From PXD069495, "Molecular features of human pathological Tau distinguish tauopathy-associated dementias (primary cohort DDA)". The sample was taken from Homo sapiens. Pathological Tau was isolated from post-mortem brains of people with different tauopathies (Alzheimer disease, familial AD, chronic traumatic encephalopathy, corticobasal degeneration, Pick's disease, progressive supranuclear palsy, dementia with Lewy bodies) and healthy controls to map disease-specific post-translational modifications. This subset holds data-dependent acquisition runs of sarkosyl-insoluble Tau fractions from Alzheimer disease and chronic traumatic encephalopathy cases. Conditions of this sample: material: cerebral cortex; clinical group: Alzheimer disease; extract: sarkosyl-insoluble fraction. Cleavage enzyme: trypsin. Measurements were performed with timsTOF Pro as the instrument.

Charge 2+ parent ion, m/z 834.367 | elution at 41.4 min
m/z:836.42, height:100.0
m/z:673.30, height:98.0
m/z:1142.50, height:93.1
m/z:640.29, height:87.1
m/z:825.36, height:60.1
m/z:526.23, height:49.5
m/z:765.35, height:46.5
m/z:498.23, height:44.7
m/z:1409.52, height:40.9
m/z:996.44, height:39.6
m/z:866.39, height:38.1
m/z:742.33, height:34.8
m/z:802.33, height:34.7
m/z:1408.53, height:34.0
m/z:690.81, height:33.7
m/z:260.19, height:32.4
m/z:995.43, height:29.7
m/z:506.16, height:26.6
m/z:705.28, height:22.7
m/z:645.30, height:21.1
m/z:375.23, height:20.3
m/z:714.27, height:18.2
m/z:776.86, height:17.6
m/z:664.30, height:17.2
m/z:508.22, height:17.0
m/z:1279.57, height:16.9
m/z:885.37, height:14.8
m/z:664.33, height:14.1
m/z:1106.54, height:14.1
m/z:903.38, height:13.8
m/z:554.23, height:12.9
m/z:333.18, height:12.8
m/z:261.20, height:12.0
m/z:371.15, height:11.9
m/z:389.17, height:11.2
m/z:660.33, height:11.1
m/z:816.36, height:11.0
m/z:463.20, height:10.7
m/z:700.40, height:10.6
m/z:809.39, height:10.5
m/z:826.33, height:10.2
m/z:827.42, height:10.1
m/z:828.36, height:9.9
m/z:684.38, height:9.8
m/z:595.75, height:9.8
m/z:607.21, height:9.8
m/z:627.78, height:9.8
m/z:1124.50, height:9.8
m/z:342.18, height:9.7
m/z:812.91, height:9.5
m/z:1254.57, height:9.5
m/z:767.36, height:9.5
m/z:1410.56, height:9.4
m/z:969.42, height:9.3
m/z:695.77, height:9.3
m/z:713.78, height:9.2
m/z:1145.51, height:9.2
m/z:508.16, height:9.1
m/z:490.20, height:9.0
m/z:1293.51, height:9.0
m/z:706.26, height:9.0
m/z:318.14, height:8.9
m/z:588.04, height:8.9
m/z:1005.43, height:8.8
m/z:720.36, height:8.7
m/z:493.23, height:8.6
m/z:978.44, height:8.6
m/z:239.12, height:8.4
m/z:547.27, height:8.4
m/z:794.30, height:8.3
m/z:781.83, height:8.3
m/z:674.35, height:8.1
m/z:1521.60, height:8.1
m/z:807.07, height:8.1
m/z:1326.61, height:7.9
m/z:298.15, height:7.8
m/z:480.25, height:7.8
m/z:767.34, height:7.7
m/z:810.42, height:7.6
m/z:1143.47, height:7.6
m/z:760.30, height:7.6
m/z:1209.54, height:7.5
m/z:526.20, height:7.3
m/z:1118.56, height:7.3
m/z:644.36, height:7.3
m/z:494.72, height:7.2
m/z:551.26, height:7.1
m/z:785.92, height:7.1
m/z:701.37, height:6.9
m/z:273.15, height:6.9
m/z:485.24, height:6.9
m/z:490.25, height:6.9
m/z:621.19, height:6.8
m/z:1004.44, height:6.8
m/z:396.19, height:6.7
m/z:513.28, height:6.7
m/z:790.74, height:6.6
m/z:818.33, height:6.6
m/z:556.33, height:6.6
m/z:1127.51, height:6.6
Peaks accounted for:
* 673.30 = b6
* 1142.50 = y9
* 640.29 = y10^2
* 825.36 = p-H2O^2
* 526.23 = b5
* 765.35 = y6
* 498.23 = a5
* 866.39 = y7
* 802.33 = b7
* 1408.53 = b12
* 690.81 = y11^2
* 260.19 = y2
* 995.43 = y8
* 506.16 = internal TC(pam)DD
* 645.30 = a6
* 375.23 = y3
* 776.86 = y13^2
* 664.30 = y5
* 508.22 = b5-H2O
* 1279.57 = y10
* 885.37 = b8-H2O
* 903.38 = b8
* 371.15 = b4-H2O
* 389.17 = b4
* 1124.50 = y9-H2O
* 695.77 = b12-H2O^2
* 1293.51 = b11
* 1521.60 = b13
* 490.25 = y4
* 1004.44 = b9
Peptide candidates:
- DATTHFETTC(pam)DDIK (99%)
Modifications: propionamide on C10; Calculated monoisotopic mass: 1666.7145 Da; Share of listed intensity explained: 53%; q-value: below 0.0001; Source protein: Rab GDP dissociation inhibitor beta (GDI2, P50395); Organism: Homo sapiens; Measured neutral mass: 1666.719 Da; Cleavage: one end was not made by the enzyme; Order taken from the database: A2-T3